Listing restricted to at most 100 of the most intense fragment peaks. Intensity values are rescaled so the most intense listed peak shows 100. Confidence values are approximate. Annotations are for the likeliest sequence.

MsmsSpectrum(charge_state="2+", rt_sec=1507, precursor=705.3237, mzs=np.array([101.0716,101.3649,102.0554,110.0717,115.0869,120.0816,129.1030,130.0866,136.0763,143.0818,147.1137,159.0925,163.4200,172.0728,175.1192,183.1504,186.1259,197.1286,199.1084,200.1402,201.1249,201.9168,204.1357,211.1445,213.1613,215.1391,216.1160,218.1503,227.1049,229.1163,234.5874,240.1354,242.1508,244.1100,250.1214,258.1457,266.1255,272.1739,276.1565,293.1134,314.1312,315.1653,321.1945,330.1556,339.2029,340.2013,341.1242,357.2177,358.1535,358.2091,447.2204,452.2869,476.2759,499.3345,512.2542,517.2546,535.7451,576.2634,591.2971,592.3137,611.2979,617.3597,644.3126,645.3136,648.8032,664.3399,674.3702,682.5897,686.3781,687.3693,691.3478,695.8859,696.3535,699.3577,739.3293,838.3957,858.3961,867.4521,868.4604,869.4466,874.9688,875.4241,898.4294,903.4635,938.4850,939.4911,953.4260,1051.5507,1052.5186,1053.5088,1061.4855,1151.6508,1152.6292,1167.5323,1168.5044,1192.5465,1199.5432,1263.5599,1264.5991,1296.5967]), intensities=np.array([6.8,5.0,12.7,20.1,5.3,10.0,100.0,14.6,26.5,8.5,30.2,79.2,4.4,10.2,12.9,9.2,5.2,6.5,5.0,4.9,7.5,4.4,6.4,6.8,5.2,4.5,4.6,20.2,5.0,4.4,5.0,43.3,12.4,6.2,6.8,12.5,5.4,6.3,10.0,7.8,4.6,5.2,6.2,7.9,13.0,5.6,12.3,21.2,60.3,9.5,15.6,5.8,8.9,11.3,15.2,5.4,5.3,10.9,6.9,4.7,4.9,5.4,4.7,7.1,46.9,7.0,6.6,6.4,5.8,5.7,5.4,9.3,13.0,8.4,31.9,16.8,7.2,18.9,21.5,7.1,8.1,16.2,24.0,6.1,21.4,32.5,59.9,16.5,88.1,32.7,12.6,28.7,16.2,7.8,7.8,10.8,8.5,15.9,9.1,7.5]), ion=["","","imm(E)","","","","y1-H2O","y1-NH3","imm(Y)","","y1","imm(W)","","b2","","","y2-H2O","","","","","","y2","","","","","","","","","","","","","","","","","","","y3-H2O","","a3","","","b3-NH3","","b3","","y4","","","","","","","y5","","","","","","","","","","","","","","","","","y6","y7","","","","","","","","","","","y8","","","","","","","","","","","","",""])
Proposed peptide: NGWVDVYENEGK
Confidence: 0.99
PTMs: none; Molecular formula: C62H88N16O22; Error: +4.9 ppm; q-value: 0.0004; Taxon: Acididesulfobacillus acetoxydans; Measured neutral mass: 1408.633 Da; Order not fixed by the main ion series: N1-G2, N9-E10
Another precursor seems to contribute: EKVLAYLDTVEK (2+), giving 258.1457 b2, 276.1565 y2, 357.2177 b3, 476.2759 y4, 591.2971 y5, 867.4521 y7, 938.4850 y8

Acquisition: The sample was taken from Acididesulfobacillus acetoxydans. Sample details: strain: DSM 29876; material: cells; medium: anoxic basal medium with glycerol and yeast extract; time: mid-exponential phase; treatment: sulfate as electron acceptor (20 mM sulfate). Peptides were generated by digestion with trypsin. Mass spectrometer: Orbitrap Exploris 480. Fragmentation method: HCD.